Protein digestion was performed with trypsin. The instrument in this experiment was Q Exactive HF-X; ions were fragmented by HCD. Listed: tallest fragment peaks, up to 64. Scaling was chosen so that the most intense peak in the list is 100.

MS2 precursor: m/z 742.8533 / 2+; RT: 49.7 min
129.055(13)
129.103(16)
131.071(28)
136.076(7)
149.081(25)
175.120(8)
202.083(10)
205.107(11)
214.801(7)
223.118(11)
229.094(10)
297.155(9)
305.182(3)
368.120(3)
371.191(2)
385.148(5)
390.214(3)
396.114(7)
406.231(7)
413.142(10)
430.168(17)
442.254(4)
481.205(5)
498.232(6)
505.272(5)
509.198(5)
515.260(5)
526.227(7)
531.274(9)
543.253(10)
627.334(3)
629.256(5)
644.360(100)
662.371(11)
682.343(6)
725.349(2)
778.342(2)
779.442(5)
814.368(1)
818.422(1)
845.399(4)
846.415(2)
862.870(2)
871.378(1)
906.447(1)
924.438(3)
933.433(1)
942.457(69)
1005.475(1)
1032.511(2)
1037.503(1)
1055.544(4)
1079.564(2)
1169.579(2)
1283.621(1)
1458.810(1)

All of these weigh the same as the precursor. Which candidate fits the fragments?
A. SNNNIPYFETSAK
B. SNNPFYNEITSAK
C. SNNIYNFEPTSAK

Result: A, SNNNIPYFETSAK.

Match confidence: 0.99
Fragment assignments: y1-H2O (129.10) | Imm-Y (136.08) | b2 (202.08) | y3 (305.18) | y4 (406.23) | b4-NH3 (413.14) | b4 (430.17) | a5 (515.26) | b5-NH3 (526.23) | b5 (543.25) | y6 (682.34) | y7 (845.40) | y8-H2O (924.44) | y8 (942.46) | y9 (1055.54) | y10 (1169.58) | y11 (1283.62)